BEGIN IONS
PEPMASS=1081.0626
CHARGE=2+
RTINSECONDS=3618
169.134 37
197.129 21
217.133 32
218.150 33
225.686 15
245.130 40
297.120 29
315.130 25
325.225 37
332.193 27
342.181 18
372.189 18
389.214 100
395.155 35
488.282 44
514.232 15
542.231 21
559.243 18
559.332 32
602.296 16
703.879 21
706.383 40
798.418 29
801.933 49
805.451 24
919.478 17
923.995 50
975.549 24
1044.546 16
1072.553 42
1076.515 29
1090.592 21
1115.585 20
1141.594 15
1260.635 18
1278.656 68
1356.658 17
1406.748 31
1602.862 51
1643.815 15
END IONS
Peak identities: 218.150 y2, 332.193 y3, 389.214 y4, 488.282 y5, 706.383 y7, 805.451 y8, 975.549 y10, 1090.592 y11, 1278.656 y13, 1406.748 y14, 703.879 y14++, 1602.862 y16, 801.933 y16++, 923.995 y18++, 315.130 b3, 559.243 b5, 1356.658 b13, 372.189 y4-NH3, 1260.635 y13-H2O, 297.120 b3-H2O, 395.155 b4-NH3, 542.231 b5-NH3, 1072.553 p-NH3++, 169.134 internal PV-CO, 197.129 internal PV, 217.133 internal PF-CO, 245.130 internal PF, 325.225 internal PVK, 342.181 internal PFP
ID: QADPFPVKGMDAVVFAVGNAK, confident, 99%
Chemical formula: C98H153N25O28S
Monoisotopic mass: 2160.1038 Da
Explained intensity: 82%
Cleavages seen: 12 of 20
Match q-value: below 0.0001
Source protein: 4-hydroxyphenylpyruvate dioxygenase (hppD, A0ABY6I8Q6)
Location: 14-34
Species: Streptomyces peucetius
Measured neutral mass: 2160.111 Da

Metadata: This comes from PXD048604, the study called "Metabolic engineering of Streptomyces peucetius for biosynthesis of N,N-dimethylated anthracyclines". The biological source of the sample is Streptomyces peucetius subsp. caesius. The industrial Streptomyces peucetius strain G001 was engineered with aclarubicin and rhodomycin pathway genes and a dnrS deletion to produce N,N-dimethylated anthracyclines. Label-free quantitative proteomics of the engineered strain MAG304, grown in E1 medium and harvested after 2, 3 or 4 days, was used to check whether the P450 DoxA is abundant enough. Digestion enzyme: trypsin. Spectra were acquired by HCD fragmentation; the instrument was Q Exactive HF.